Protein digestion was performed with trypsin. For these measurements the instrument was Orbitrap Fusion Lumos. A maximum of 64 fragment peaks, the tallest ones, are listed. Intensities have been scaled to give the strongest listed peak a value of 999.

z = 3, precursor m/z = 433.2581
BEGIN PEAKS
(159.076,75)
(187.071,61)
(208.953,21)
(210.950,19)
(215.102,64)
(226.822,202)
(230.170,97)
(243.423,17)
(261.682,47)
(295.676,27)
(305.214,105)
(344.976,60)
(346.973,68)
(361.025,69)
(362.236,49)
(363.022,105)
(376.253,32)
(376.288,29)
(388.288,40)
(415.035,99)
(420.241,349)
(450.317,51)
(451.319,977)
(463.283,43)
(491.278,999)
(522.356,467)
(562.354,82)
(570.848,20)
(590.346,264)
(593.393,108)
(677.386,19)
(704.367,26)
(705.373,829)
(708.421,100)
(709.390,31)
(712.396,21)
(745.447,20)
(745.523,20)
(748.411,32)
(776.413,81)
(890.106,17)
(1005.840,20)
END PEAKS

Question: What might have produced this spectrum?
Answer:
#1 [TMTpro]-N[Deamidated]AVDAAK[TMTpro] [99%]

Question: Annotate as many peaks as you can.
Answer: 159.076 is internal DA-CO | 187.071 is internal DA | 215.102 is internal VD | 261.682 is y2++ | 305.214 is intact tag | 420.241 is b1+ | 451.319 is y1+ | 463.283 is a2+ | 491.278 is b2+ | 522.356 is y2+ | 562.354 is a3+ | 590.346 is b3+ | 593.393 is y3+ | 705.373 is b4+ | 708.421 is y4+ | 748.411 is a5+ | 776.413 is b5+